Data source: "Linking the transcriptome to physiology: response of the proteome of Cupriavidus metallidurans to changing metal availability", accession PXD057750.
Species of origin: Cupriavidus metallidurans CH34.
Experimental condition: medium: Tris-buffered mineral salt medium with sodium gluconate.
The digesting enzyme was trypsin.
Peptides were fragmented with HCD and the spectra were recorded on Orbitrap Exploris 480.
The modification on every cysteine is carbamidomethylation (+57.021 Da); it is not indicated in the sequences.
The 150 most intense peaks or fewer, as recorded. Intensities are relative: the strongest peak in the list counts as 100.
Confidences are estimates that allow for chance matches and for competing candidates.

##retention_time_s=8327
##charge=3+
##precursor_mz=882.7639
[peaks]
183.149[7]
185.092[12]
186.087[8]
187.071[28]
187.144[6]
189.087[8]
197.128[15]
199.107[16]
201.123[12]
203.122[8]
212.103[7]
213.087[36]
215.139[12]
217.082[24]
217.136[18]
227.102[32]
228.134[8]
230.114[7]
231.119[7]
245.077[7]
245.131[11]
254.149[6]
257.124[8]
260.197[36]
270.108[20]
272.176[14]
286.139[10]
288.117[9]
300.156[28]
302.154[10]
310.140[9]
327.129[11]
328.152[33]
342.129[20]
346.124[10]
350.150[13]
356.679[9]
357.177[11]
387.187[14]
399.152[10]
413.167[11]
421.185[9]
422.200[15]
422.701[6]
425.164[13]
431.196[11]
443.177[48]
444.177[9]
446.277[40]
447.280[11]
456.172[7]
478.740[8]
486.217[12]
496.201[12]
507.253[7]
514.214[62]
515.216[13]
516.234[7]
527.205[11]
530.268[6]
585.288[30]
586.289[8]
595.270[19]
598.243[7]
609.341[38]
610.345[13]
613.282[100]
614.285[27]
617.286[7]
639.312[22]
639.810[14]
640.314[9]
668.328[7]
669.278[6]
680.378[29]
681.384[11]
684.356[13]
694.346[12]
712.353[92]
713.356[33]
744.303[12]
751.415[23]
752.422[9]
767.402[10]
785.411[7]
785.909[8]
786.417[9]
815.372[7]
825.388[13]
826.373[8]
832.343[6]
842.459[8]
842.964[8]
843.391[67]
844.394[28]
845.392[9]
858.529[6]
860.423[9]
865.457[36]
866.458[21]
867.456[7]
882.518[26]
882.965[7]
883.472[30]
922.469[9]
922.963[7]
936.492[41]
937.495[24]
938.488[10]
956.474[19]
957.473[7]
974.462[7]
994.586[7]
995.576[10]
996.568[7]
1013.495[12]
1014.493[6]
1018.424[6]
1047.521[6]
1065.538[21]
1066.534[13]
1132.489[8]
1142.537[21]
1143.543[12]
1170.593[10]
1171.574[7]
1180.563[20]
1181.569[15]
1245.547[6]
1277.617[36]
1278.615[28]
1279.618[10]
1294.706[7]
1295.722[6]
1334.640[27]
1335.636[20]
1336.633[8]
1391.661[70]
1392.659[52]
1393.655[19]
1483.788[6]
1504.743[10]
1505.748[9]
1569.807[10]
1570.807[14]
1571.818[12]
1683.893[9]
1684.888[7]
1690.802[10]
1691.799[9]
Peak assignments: 260.197 y2 +IK, 446.277 y3 +W, 609.341 y4 +Y, 680.378 y5 +A, 751.415 y6 +A, 865.457 y7 +N, 936.492 y8 +A, 1065.538 y9 +E, 1180.563 y10 +D, 1277.617 y11 +P, 639.312 y11(2+), 1334.640 y12 +G, 1391.661 y13 +G, 1504.743 y14 +I, 1690.802 y16 +GE, 227.102 b2 +PE, 328.152 b3 +T, 443.177 b4 +D, 514.214 b5 +A, 613.282 b6 +V, 712.353 b7 +V, 843.391 b8 +M, 956.474 b9 +I, 1013.495 b10 +G, 1142.537 b11 +E, 1047.521 y9-H2O, 310.140 b3-H2O, 425.164 b4-H2O, 496.201 b5-H2O, 595.270 b6-H2O, 694.346 b7-H2O, 825.388 b8-H2O, 199.107 a2, 300.156 a3, 486.217 a5, 585.288 a6, 684.356 a7, 185.092 int(PD-CO), 186.087 int(AN), 187.071 int(DA), 189.087 int(TD-CO), 212.103 int(GGP), 213.087 int(PD), 217.082 int(TD), 217.136 int(MI-CO), 228.134 int(IGG), 245.077 int(DE), 245.131 int(MI), 257.124 int(ANA), 270.108 int(GPD), 286.139 int(DAV), 288.117 int(TDA), 302.154 int(MIG), 327.129 int(GGPD), 342.129 int(PDE), 346.124 int(ETD), 350.150 int(YW), 357.177 int(GEIG), 387.187 int(TDAV), 399.152 int(GPDE), 413.167 int(PDEA), 421.185 int(AYW), 431.196 int(MIGE), 598.243 int(PDEANA), 444.177 b4 isotope, 447.280 y3 isotope, 515.216 b5 isotope, 586.289 a6 isotope, 610.345 y4 isotope, 614.285 b6 isotope, 639.810 y11(2+) isotope, 640.314 y11(2+) 2nd isotope, 681.384 y5 isotope, 713.356 b7 isotope, 752.422 y6 isotope, 844.394 b8 isotope, 845.392 b8 2nd isotope, 866.458 y7 isotope, 867.456 y7 2nd isotope, 937.495 y8 isotope, 957.473 b9 isotope, 1014.493 b10 isotope, 1066.534 y9 isotope, 1143.543 b11 isotope, 1181.569 y10 isotope, 1278.615 y11 isotope, 1279.618 y11 2nd isotope, 1335.636 y12 isotope, 1336.633 y12 2nd isotope, 1392.659 y13 isotope, 1393.655 y13 2nd isotope, 1505.748 y14 isotope, 1691.799 y16 isotope
Putative IDs: {"PETDAVVMIGEIGGPDEANAAYWIK": "very high"}
Modifications: none | Molecular formula: C118H180N28O39S | Mass error: +0.6 ppm | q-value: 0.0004 | Protein: Succinate--CoA ligase [ADP-forming] subunit alpha (sucD, Q1LR70) | Residues: 204-228 | Organism: Cupriavidus metallidurans | Termini: one end was not made by the enzyme | Stretches of unproven order: P1-E2, I24-K25